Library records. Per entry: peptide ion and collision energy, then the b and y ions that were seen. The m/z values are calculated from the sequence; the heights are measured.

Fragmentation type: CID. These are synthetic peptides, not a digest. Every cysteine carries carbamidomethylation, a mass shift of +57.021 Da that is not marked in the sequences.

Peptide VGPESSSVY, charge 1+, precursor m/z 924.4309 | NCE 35
383.193 -> I=297 b4+
470.225 -> I=95 b5+
542.246 -> I=27 y5+
557.257 -> I=122 b6+
644.289 -> I=257 b7+
671.288 -> I=67 y6+
743.357 -> I=999 b8+
768.341 -> I=567 y7+
825.362 -> I=67 y8+

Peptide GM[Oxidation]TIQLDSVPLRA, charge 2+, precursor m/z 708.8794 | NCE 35
246.156 -> I=20 y2+
306.112 -> I=20 b3+
419.196 -> I=20 b4+
456.293 -> I=999 y4+
547.254 -> I=20 b5+
555.361 -> I=70 y5+
556.327 -> I=20 y10++
606.851 -> I=10 y11++
642.393 -> I=110 y6+
660.339 -> I=50 b6+
664.356 -> I=120 b12++
757.420 -> I=160 y7+
775.365 -> I=40 b7+
862.398 -> I=40 b8+
870.504 -> I=110 y8+
961.466 -> I=519 b9+
998.563 -> I=190 y9+
1111.647 -> I=30 y10+
1171.603 -> I=20 b11+
1212.695 -> I=40 y11+

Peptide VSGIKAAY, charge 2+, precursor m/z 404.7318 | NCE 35
182.081 -> I=210 y1+
187.108 -> I=410 b2+
226.629 -> I=30 y4++
244.129 -> I=10 b3+
253.118 -> I=20 y2+
311.682 -> I=20 y6++
314.195 -> I=10 b7++
324.155 -> I=10 y3+
355.198 -> I=30 y7++
357.213 -> I=60 b4+
452.250 -> I=120 y4+
485.308 -> I=10 b5+
556.345 -> I=30 b6+
565.334 -> I=40 y5+
622.356 -> I=999 y6+
627.382 -> I=300 b7+
709.388 -> I=350 y7+

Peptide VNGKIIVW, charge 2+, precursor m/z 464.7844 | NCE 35
205.097 -> I=629 y1+
214.119 -> I=120 b2+
271.140 -> I=10 b3+
304.166 -> I=190 y2+
358.229 -> I=10 y6++
362.739 -> I=100 b7++
399.235 -> I=40 b4+
415.250 -> I=40 y7++
417.250 -> I=30 y3+
512.319 -> I=30 b5+
530.334 -> I=20 y4+
625.403 -> I=190 b6+
658.429 -> I=20 y5+
715.450 -> I=330 y6+
724.472 -> I=999 b7+
829.493 -> I=80 y7+

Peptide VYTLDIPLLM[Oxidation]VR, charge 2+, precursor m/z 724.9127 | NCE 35
263.139 -> I=20 b2+
274.187 -> I=10 y2+
364.187 -> I=40 b3+
421.223 -> I=60 y3+
477.271 -> I=20 b4+
534.307 -> I=30 y4+
592.298 -> I=110 b5+
593.847 -> I=70 y10++
647.391 -> I=20 y5+
675.378 -> I=20 y11++
705.382 -> I=370 b6+
744.444 -> I=999 y6+
857.528 -> I=150 y7+
915.519 -> I=20 b8+
972.555 -> I=230 y8+
1028.603 -> I=40 b9+
1085.639 -> I=80 y9+
1175.638 -> I=20 b10+
1186.686 -> I=90 y10+
1274.706 -> I=20 b11+

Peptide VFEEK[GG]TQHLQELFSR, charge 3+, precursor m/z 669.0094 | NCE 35
247.144 -> I=110 b2+
261.655 -> I=20 y4++
262.151 -> I=20 y2+
374.187 -> I=10 b5++
376.187 -> I=40 b3+
409.219 -> I=60 y3+
446.748 -> I=30 y7++
505.229 -> I=30 b4+
515.277 -> I=150 y8++
522.303 -> I=120 y4+
557.270 -> I=40 b8++
579.307 -> I=30 y9++
613.812 -> I=60 b9++
629.831 -> I=360 y10++
651.346 -> I=180 y5+
677.841 -> I=20 b10++
742.362 -> I=70 b11++
747.367 -> I=60 b5+
750.900 -> I=270 y11++
779.405 -> I=160 y6+
798.904 -> I=60 b12++
815.421 -> I=380 y12++
848.415 -> I=30 b6+
879.942 -> I=999 y13++
892.489 -> I=80 y7+
915.955 -> I=10 b14++
953.476 -> I=170 y14++
976.473 -> I=20 b7+
1029.548 -> I=30 y8+
1113.532 -> I=10 b8+
1157.606 -> I=10 y9+
1258.654 -> I=10 y10+

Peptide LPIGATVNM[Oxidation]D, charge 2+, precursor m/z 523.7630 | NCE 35
211.144 -> I=52 b2+
281.080 -> I=224 y2+
324.228 -> I=155 b3+
381.250 -> I=34 b4+
395.123 -> I=482 y3+
452.287 -> I=999 b5+
494.192 -> I=121 y4+
553.334 -> I=121 b6+
595.239 -> I=689 y5+
652.403 -> I=500 b7+
723.298 -> I=189 y7+
766.446 -> I=344 b8+
913.481 -> I=155 b9+

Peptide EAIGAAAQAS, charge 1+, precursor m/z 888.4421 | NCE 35
376.183 -> I=20 y4+
442.230 -> I=50 b5+
447.220 -> I=50 y5+
513.267 -> I=140 b6+
575.278 -> I=70 y7+
584.304 -> I=150 b7+
688.362 -> I=390 y8+
712.362 -> I=360 b8+
759.400 -> I=20 y9+
783.400 -> I=999 b9+

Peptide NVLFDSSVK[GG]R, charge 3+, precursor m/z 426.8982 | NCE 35
214.119 -> I=100 b2+
327.203 -> I=30 b3+
345.698 -> I=40 y5++
403.212 -> I=20 y6++
417.257 -> I=30 y2+
476.746 -> I=100 y7++
516.325 -> I=20 y3+
533.288 -> I=999 y8++
582.822 -> I=30 y9++
805.416 -> I=20 y6+